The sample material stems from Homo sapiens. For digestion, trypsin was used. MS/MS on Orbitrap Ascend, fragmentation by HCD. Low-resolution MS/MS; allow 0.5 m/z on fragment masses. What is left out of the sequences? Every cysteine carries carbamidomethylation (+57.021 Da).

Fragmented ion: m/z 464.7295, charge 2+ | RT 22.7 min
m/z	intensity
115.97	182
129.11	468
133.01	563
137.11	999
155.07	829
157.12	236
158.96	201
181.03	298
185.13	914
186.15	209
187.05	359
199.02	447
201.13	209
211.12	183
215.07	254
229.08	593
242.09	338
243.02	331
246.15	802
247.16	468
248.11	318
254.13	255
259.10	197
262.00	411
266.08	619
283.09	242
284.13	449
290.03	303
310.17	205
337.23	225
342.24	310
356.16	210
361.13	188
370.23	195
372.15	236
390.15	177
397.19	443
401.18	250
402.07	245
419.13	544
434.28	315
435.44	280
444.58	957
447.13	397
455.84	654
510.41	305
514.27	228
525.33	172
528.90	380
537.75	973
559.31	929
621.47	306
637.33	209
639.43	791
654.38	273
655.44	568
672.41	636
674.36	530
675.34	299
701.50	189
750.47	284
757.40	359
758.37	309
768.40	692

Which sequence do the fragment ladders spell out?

The 2+ precursor ion, m/z 464.7295, has neutral mass 927.444 Da.

y series read C-terminus first; origin at water plus a proton (19.018):
y ion 155.07: +136.05 = a stretch of undetermined residues
y ion 284.13: +129.06 = E
y ion 397.19: +113.06 = L/I
y ion 510.41: +113.22 = L/I
y ion 639.43: +129.02 = E
y ion 768.40: +128.97 = E
From the last y ion to the intact peptide (MH+): 160.05 = C(+57.02)

b-ion series, N-terminus onward, starting at 1.007 (a proton):
b2 290.03: +289.02 = tentatively C(+57.02) + E, order unknown
b3 419.13: +129.10 = E

Combined: CEELLE[136.05 Da]. These steps give only the mass of each gap. I and L are not distinguished.

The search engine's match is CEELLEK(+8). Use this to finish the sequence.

136.05: K(+8), 136.109 by calculation
Whole peptide: calculated 927.446 Da, measured 927.444.

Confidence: firm
Ion assignments:
ion	m/z
a1	133.01
y1-H2O	137.11
y1	155.07
a2	262.00
y2	284.13
b2	290.03
y3	397.19
b3-H2O	401.18
b3	419.13
parent-H2O 2+	455.84
y4	510.41
b4-H2O	514.27
y5	639.43
y6	768.40